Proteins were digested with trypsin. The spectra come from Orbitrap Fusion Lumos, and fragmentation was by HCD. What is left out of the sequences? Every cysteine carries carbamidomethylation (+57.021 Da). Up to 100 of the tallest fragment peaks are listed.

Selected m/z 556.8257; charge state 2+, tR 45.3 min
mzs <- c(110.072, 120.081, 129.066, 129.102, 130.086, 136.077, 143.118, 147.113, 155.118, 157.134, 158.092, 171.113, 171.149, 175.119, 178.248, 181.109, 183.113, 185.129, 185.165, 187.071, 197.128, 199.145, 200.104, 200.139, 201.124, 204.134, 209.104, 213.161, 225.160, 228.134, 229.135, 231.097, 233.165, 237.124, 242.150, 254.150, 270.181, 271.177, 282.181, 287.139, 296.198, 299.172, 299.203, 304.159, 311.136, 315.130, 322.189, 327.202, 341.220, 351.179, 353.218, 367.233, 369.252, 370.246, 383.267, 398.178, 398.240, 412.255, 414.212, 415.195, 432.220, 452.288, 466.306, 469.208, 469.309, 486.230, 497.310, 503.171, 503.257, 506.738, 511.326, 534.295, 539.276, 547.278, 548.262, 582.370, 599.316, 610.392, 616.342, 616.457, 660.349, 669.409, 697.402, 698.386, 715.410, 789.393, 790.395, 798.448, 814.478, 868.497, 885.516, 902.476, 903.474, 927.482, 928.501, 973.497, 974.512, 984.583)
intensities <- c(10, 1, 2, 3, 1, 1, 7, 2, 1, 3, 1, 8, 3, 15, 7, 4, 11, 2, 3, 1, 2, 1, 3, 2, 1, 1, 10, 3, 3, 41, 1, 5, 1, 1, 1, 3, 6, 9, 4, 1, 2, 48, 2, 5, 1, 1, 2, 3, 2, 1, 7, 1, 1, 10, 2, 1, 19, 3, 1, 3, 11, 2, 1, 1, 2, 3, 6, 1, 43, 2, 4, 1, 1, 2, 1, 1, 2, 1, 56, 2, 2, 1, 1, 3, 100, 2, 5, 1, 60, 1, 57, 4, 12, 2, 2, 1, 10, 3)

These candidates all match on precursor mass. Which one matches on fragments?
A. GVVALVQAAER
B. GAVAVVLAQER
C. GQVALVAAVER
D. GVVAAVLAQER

Candidate B: GAVAVVLAQER. The counts of b and y ions that match are 3 for A, 15 for B, 2 for C and 10 for D.

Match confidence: high
Explained peaks: 175.119 -> y1+, 304.159 -> y2+, 432.220 -> y3+, 503.257 -> y4+, 616.342 -> y5+, 715.410 -> y6+, 814.478 -> y7+, 885.516 -> y8+, 984.583 -> y9+, 129.066 -> b2+, 228.134 -> b3+, 299.172 -> b4+, 398.240 -> b5+, 497.310 -> b6+, 610.392 -> b7+, 158.092 -> y1-NH3+, 287.139 -> y2-NH3+, 414.212 -> y3-H2O+, 415.195 -> y3-NH3+, 486.230 -> y4-NH3+, 599.316 -> y5-NH3+, 697.402 -> y6-H2O+, 698.386 -> y6-NH3+, 868.497 -> y8-NH3+, 200.139 -> a3+, 271.177 -> a4+, 370.246 -> a5+, 143.118 -> int. AV-CO, 157.134 -> int. LA-CO, 171.113 -> int. AV, 171.149 -> int. VV-CO, 185.129 -> int. LA, 185.165 -> int. VL-CO, 199.145 -> int. VV, 200.104 -> int. AQ, 213.161 -> int. VL, 242.150 -> int. AVA, 270.181 -> int. VAV, 341.220 -> int. AVAV, 369.252 -> int. VAVV, 383.267 -> int. AVVL, 412.255 -> int. VLAQ
Another precursor seems to contribute: HAIELAWDR (2+, m/z 555.79): 209.104 -> b2+, 322.189 -> b3+, 660.349 -> y5+, 789.393 -> y6+, 902.476 -> y7+